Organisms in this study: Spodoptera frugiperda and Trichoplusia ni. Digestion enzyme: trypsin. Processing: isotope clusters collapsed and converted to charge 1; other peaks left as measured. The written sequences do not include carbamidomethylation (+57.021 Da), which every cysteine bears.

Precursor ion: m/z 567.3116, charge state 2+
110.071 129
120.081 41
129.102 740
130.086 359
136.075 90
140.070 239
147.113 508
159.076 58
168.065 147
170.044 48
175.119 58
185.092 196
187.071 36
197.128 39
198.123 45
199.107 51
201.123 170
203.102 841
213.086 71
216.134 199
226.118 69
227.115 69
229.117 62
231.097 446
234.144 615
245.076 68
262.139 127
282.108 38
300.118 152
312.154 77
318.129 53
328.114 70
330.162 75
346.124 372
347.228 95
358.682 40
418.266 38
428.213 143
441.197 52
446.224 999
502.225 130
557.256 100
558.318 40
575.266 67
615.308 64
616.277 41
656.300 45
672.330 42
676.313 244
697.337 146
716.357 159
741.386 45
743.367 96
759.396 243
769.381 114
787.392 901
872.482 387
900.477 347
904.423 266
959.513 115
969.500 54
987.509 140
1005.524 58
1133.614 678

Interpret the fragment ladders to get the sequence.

The precursor is at m/z 567.3116, its charge is 2+, and its neutral mass is 1132.609 Da.

From the C-terminus, the y series, with water plus one proton (19.018) as its origin:
y1 147.113: +128.095 = K
y2 234.144: +87.031 = S
y3 347.228: +113.084 = L/I
y4 418.266: +71.038 = A
Subtract the last y ion from the whole peptide (MH+): 715.35 = a gap of unknown composition

b series, reading in from the N-terminus, initial value a proton (1.007):
b 502.225: +501.218 = a gap of unknown composition
b 615.308: +113.083 = L/I
b 716.357: +101.049 = T
b 787.392: +71.035 = A
b 900.477: +113.085 = L/I
b 987.509: +87.032 = S
Remaining mass between the last b ion and MH+ - H2O: 128.10 = K

Putting the steps together: {501.218}LTALSK. This is not a full sequence. Mass does not tell L from I, so L stands for either.

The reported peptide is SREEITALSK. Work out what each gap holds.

- SREE: calculated 501.218, observed 501.218
Total: 1132.609 Da calculated, 1132.609 Da from the precursor.

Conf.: 0.99
Peak identities: 129.102 y1-H2O, 130.086 y1-NH3, 147.113 y1, 216.134 y2-H2O, 227.115 b2-NH3, 234.144 y2, 347.228 y3, 358.682 b6++, 418.266 y4, 502.225 b4, 615.308 b5, 716.357 b6, 759.396 a7, 769.381 b7-H2O, 787.392 b7, 872.482 a8, 900.477 b8, 959.513 a9, 969.500 b9-H2O, 987.509 b9, 1133.614 precursor